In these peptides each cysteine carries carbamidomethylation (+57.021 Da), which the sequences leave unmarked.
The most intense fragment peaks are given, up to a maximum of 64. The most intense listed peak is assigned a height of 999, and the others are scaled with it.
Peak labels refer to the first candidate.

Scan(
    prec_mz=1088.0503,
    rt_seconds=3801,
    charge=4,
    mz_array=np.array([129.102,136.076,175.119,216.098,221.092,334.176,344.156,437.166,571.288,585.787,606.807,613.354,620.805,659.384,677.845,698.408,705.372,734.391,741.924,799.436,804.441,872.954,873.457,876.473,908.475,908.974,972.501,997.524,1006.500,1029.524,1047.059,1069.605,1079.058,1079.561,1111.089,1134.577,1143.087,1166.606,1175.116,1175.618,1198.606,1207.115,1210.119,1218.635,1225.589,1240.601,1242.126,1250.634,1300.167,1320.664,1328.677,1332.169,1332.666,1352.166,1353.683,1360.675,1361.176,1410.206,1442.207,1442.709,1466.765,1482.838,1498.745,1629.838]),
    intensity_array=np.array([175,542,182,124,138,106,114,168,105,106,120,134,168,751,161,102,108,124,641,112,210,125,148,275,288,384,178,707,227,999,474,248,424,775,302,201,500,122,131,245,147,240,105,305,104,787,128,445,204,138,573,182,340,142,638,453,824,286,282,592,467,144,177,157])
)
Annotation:
* 1029.52 = y19++
* 1361.18 = y25++ iso1
* 1240.60 = b11
* 1079.56 = y20++ iso1
* 659.38 = y6
* 997.52 = y19-CH4SO++
* 741.92 = y14++
* 1353.68 = b12
* 1442.71 = y26++ iso1
* 1328.68 = y25-CH4SO++
* 136.08 = imm(Y)
* 1143.09 = y21++
* 1047.06 = y20-CH4SO++
* 1466.77 = b13
* 1360.68 = y25++
* 1250.63 = y23++
* 1079.06 = y20++
* 908.97 = y17++ iso1
* 1332.67 = y24++ iso1
* 1218.64 = y23-CH4SO++
* 1111.09 = y21-CH4SO++
* 908.48 = y17++
* 1410.21 = y26-CH4SO++
* 1442.21 = y26++
* 876.47 = y17-CH4SO++
* 1069.61 = y10
* 1175.62 = y22-CH4SO++ iso1
* 1207.12 = y22++
* 1006.50 = b9
* 804.44 = b7
* 1300.17 = y24-CH4SO++
* 1134.58 = y21-NH3++
* 1332.17 = y24++
* 175.12 = y1
* 972.50 = y18++
* 1498.75 = y27++
* 437.17 = int. SDYA
* 620.81 = b11++
* 1629.84 = b14
* 873.46 = b8-H2O
* 1198.61 = y22-NH3++
* 1482.84 = y14
* 1352.17 = y25-NH3++
* 221.09 = int. YG
* 613.35 = y11++
* 1175.12 = y22-CH4SO++
* 1242.13 = y23-NH3++
* 872.95 = y16++
* 216.10 = int. SQ
* 344.16 = int. SQQ
* 799.44 = y15++
* 705.37 = b6
* 334.18 = int. FVS
* 698.41 = y13++
Call: KQFGPFVSDYAILYGYSQQVNQAM[Oxidation]DSGLRPVVDSVNAIR, 99%
PTMs: oxidation on M24; Monoisotopic mass: 4348.1587 Da; Precursor mass error: +3.1 ppm; Matched intensity: 93%; Bonds covered: 23 of 38; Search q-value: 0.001; Protein's organism: Escherichia coli; Stretches of unproven order: K1-F6, S8-D9, Y10-A11, G27-L28, P30-D33, S34-I38

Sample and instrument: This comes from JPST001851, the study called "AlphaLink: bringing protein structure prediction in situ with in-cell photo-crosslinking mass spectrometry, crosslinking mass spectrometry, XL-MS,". organism=Escherichia coli. The sample: run type: fraction series; strain: K12; material: cells; treatment: photo-leucine labelling and in-cell UV crosslinking; dose: 0.75 mM photo-leucine; time: 22 h growth; medium: M9 minimal medium with 0.2% glucose; extract: membrane fraction, crosslinked peptides enriched by SCX and SEC; fraction: SCX18_SEC6. The sample was digested using trypsin. Data acquired on Orbitrap Fusion Lumos.